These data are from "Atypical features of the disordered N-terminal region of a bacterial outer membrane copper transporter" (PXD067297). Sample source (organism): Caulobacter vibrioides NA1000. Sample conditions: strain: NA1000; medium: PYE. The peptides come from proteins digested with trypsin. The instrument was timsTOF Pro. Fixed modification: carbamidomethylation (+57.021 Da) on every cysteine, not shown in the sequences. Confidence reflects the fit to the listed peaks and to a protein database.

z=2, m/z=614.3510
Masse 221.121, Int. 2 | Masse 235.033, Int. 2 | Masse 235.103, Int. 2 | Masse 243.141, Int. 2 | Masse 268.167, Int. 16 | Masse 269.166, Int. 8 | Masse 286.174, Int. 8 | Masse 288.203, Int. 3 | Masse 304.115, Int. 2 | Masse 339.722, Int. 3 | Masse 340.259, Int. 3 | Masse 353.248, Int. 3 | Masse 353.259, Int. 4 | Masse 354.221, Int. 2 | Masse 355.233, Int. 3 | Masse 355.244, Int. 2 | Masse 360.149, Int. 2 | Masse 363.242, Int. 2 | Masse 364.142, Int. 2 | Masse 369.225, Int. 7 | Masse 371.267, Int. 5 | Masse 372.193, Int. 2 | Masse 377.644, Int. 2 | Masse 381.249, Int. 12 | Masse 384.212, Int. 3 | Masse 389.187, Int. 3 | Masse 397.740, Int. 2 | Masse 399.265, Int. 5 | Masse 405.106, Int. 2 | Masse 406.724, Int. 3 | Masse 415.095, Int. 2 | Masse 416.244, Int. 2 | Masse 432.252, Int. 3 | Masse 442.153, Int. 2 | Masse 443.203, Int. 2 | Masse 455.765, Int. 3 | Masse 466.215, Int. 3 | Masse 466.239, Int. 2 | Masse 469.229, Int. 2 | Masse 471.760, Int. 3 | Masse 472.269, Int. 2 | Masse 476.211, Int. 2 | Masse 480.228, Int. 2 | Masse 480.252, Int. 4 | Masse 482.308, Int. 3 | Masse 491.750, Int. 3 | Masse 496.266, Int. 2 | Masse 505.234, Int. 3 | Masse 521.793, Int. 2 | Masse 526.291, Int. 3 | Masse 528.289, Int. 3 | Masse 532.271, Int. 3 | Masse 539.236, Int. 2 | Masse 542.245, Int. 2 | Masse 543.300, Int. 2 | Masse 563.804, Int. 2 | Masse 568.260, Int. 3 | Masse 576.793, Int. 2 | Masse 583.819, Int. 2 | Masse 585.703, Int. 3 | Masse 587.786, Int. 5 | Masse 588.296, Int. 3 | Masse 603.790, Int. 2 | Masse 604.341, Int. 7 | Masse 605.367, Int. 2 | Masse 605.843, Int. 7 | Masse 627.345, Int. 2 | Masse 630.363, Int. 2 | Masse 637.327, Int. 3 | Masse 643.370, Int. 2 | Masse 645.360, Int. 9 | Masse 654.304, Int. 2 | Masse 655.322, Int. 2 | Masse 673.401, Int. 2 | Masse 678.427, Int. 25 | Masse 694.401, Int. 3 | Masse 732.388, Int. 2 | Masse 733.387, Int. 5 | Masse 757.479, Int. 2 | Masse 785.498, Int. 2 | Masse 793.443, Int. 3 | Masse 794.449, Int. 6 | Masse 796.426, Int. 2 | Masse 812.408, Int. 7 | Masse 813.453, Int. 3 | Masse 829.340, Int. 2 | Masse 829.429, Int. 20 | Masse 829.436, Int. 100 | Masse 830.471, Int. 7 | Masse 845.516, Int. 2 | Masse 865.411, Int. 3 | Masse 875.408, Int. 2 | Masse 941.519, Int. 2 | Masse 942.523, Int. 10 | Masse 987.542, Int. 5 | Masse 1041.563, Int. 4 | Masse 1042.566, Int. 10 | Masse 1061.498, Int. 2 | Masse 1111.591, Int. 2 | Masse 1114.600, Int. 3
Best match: LATLPSLDELR, 99%
PTMs: none | Elemental formula: C54H94N14O18 | Calculated monoisotopic mass: 1226.6871 Da | Explained intensity: 48% | Bonds covered: 7 of 10 | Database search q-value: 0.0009 | Protein match: Large ribosomal subunit protein uL10 (rplJ, B8GZW1) | Position in protein: 124-134 | Precursor neutral mass: 1226.687 Da | Order taken from the database: A2-T3, D8-E9, L10-R11
Assigned peaks:
b3-H2O	268.167
b3	286.174
y2	288.203
a4	371.267
b4-H2O	381.249
b4	399.265
y8^2	471.760
y4	532.271
internal-PSLDE	542.245
prec-NH3^2	605.843
y5-H2O	627.345
y5	645.360
b7-H2O	678.427
y6	732.388
b8-H2O	793.443
y7-NH3	812.408
y7	829.436
y8	942.523
y10	1114.600